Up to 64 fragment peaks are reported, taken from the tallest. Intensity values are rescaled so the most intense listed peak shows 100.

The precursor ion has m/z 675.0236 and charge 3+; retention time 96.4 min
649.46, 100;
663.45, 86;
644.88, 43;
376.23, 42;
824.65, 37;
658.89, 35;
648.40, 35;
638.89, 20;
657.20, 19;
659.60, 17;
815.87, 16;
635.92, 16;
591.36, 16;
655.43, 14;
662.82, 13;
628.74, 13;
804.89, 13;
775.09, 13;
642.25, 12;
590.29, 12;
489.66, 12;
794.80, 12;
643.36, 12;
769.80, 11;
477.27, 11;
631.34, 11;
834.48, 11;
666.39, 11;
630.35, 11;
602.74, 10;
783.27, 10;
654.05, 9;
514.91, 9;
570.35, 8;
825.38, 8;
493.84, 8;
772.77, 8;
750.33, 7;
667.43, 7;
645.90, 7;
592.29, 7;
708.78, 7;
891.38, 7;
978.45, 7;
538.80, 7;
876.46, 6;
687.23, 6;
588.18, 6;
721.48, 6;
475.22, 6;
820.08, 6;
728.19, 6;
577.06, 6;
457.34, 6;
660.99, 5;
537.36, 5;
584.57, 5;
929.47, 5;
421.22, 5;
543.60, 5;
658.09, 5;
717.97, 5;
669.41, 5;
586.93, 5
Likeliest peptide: M(+15.99)LHFLTAVVGSTC(+57.02)DVK(+229.16)
ID confidence: 0.99
Precursor mass error: +0.4 ppm
Matched intensity: 18%
Protein: Ataxin-2-like protein (ATXN2L, Q8WWM7)
Position in protein: 123-138
Measured neutral mass: 2022.049 Da
Residues whose order the peaks leave open: M1-V8, G10-S11
Fragment assignments: 376.23 -> y1, 475.22 -> y2, 590.29 -> y3, 750.33 -> y4, 929.47 -> b8, 514.91 -> b9^2, 586.93 -> b11^2, 775.09 -> b14^2, 824.65 -> b15^2, 834.48 -> y5-NH3, 978.45 -> y7-NH3, 630.35 -> a5

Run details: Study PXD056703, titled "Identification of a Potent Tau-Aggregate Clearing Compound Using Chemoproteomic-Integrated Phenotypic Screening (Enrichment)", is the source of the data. Sample organism: Homo sapiens. Conditions of this sample: strain: SH-SY5Y; material: cell lysate; extract: streptavidin enrichment of probe-labelled proteins. The proteins were cleaved with trypsin. The mass spectrometer used was Orbitrap Fusion Lumos, with CID as the fragmentation method. Fragment tolerance: 0.5 m/z.